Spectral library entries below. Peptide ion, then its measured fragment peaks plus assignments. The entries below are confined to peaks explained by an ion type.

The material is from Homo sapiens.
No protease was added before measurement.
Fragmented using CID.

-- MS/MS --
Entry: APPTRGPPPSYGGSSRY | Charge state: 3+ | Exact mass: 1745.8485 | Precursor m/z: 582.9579
789.887  999 <y15^2>
559.277  247 <y16^3>
626.291  125 <y6>
561.292  111 <b11^2>
781.383  108 <y15-NH3^2>
387.715  89 <b8^2>
780.881  80 <y15-H2O^2>
527.260  55 <y15^3 isotope>
339.190  55 <b7^2>
569.262  50 <y5>
479.758  48 <b10^2>
526.924  42 <y15^3>
789.347  41 <y7>
576.949  40 <prec-H2O^3>
552.278  37 <b11-H2O^2>
436.240  36 <b9^2>
974.430  34 <y9 isotope>
395.178  33 <y7^2>
973.425  32 <y9>
535.746  27 <y10^2>
612.781  26 <y12^2>
523.298  23 <b5>
838.398  23 <y16^2>
512.244  19 <y4>
Confidence in the match: confident, 99%